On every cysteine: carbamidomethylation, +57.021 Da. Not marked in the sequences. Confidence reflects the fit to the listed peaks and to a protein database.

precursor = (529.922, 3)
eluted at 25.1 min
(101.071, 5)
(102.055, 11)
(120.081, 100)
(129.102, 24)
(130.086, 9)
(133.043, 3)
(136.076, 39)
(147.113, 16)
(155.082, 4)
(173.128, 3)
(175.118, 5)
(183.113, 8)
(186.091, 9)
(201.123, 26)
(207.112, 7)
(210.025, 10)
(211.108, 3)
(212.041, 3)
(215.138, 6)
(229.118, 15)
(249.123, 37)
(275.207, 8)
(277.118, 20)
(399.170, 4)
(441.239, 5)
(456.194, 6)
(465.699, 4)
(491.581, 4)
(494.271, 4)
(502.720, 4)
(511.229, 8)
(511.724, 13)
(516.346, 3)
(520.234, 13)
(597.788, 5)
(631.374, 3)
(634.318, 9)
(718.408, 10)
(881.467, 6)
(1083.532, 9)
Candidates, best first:
1. FEVESDYSDQIKK [0.99]
Modifications: none | Cleavages seen: 8 of 12 | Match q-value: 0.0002
Assignments:
* 101.071 = immonium Q
* 102.055 = immonium E
* 120.081 = immonium F
* 129.102 = y1-H2O
* 130.086 = y1-NH3
* 136.076 = immonium Y
* 147.113 = y1
* 201.123 = internal EV-CO
* 211.108 = internal EV-H2O
* 229.118 = internal EV
* 249.123 = a2
* 275.207 = y2
* 277.118 = b2
* 441.239 = y7(2+)
* 516.346 = y4
* 597.788 = y10-H2O(2+)
* 631.374 = y5
* 718.408 = y6
* 881.467 = y7
* 1083.532 = y9

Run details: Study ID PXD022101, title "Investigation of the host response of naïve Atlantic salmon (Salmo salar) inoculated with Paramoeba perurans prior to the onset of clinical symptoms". Origin (species): Salmo salar. Conditions of this sample: material: blood serum. The protein sample was treated with trypsin for digestion. How were the spectra acquired? On Q Exactive, using HCD.